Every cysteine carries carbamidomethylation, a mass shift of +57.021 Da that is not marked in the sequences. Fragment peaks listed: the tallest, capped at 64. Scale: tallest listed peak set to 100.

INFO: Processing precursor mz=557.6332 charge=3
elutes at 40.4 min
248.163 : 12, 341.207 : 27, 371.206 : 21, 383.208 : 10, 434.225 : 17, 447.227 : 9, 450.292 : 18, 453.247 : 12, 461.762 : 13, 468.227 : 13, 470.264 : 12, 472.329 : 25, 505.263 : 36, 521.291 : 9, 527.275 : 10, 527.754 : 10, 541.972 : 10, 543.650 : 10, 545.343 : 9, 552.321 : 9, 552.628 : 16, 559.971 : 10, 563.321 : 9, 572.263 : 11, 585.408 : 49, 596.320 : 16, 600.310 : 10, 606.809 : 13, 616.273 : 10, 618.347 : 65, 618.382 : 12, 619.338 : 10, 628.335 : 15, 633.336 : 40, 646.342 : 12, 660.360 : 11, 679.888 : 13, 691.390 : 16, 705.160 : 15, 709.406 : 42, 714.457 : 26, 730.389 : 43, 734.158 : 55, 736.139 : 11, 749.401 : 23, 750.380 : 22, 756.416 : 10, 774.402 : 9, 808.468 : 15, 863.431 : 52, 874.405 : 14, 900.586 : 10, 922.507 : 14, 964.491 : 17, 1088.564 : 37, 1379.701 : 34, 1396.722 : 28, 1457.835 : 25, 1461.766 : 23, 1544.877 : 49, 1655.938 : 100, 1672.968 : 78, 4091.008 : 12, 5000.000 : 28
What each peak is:
mz,ion
248.16,y2
434.23,y4
453.25,b8-NH3++
461.76,b8++
505.26,y5
527.28,b9++
596.32,b5
618.35,y6
619.34,b11++
691.39,b6-H2O
709.41,b6
749.40,y7
808.47,b7
863.43,y8
922.51,b8
Top hit: KTHQTIVNMLADATK (near certain, 99%)
Modified residues: none | Formula: C71H123N21O23S | Calculated mass: 1669.8821 Da | Cleavages seen: 8 of 14 | Observed mass: 1669.878 Da | Residues the ladder does not order: K1-T5, D12-A13, T14-K15

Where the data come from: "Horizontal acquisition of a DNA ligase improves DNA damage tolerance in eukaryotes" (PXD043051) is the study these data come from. The analysed material came from Adineta vaga. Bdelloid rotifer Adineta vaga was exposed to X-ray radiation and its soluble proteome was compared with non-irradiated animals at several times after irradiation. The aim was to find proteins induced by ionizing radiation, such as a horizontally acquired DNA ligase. Sample details: material: whole animal soluble protein extract. The digesting enzyme was trypsin. For these measurements the instrument was timsTOF Pro.